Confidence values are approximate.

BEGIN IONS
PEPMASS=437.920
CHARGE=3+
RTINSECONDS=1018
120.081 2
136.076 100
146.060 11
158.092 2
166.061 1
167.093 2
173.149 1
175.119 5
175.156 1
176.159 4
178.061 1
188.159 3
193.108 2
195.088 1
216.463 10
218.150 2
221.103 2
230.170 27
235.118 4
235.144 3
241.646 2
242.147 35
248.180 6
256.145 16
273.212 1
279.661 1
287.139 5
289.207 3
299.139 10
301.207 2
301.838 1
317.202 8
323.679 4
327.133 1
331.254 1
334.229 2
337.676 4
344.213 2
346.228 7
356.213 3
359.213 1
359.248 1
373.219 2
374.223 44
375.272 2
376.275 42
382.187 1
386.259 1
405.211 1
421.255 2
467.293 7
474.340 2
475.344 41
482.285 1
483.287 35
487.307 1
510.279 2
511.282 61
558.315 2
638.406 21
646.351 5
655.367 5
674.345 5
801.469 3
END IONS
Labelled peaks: 376.275 [y1], 475.344 [y2], 638.406 [y3], 801.469 [y4], 317.202 [b1], 374.223 [b2], 511.282 [b3], 256.145 [b3++], 674.345 [b4], 337.676 [b4++], 359.248 [y1-NH3], 356.213 [b2-H2O], 289.207 [a1], 346.228 [a2], 483.287 [a3], 646.351 [a4], 167.093 [int GH-CO], 195.088 [int GH], 299.139 [int YY-CO], 327.133 [int YY], 136.076 [imm Y], 230.170 [cleaved tag]
Candidate: [TMT6plex]-SGHYYVK[TMT6plex]
Probability correct: 99%
Mods: a TMT 6/10/11-plex tag on the N-terminus and a TMT 6/10/11-plex tag on K7
Formula: C56[13C]8H96N12[15N]2O15
Calculated mass: 1310.7389 Da
Explained intensity: 75%
Bond coverage: 6 of 6
Source protein: Hemocyanin type 1 (A0A7R6RYX0)
Location: 391-397
Residues the ladder does not order: none

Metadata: This one is from Haliotis discus hannai. Conditions of this sample: run type: fraction series; material: cerebral ganglion; time of day: 00:00 (group D) and 12:00 (group L) mixed in TMT set. Digestion of the proteins employed trypsin. Instrument: LTQ FT, HCD.